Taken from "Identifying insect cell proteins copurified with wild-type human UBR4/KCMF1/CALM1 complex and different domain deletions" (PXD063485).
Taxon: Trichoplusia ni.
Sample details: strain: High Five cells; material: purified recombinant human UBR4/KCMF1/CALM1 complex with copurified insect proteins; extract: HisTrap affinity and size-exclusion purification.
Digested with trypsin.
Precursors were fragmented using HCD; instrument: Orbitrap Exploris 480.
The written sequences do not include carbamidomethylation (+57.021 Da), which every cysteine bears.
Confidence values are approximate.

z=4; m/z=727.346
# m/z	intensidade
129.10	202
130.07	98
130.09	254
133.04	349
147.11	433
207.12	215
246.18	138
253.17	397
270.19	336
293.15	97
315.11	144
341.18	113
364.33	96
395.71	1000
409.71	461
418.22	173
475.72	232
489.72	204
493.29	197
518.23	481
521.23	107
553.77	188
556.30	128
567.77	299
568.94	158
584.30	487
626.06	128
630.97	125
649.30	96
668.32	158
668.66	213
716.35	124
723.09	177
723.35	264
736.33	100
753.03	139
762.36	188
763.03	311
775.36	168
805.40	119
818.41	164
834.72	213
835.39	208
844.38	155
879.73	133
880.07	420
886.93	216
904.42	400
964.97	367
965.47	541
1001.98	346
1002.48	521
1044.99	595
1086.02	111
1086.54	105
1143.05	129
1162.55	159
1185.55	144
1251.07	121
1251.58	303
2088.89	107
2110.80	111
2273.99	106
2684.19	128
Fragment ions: y1 +K at 147.11 | y2 +V at 246.18 | y4 +DC at 521.23 | y6 +NT at 736.33 | y8 +PA at 904.42 | y13 2+ at 805.40 | y14 2+ +Y at 886.93 | y16 2+ +GV at 964.97 | y17 2+ +C at 1044.99 | y22 3+ at 879.73 | b2 +LR at 270.19 | b5 +PGC at 584.30 | b6 2+ +P at 341.18 | b7 +H at 818.41 | b7 2+ at 409.71 | b8 2+ +C at 489.72 | b9 2+ +G at 518.23 | b10 2+ +V at 567.77 | b11 2+ +Y at 649.30 | b16 2+ at 1001.98 | b16 3+ at 668.32 | b18 2+ +PA at 1086.02 | b19 2+ +N at 1143.05 | b19 3+ at 762.36 | b21 2+ +TD at 1251.07 | y1-H2O at 129.10 | y1-NH3 at 130.09 | b2-NH3 at 253.17 | a5 at 556.30 | parent-NH3 4+ at 723.09 | internal PGC at 315.11 | imm. C(cam) at 133.04 | b16 3+ M+1 at 668.66 | parent-NH3 4+ M+1 at 723.35 | y16 2+ M+1 at 965.47 | b16 2+ M+1 at 1002.48 | b21 2+ M+1 at 1251.58
Candidates: {"LRPGCPHCGVYSYRWLPANTDCVK": "99%"}
PTMs: only the fixed ones; Molecular formula: C127H192N38O35S3; Backbone bonds with an ion: 15 of 23; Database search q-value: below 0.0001; Species: Trichoplusia ni; Measured neutral mass: 2905.355 Da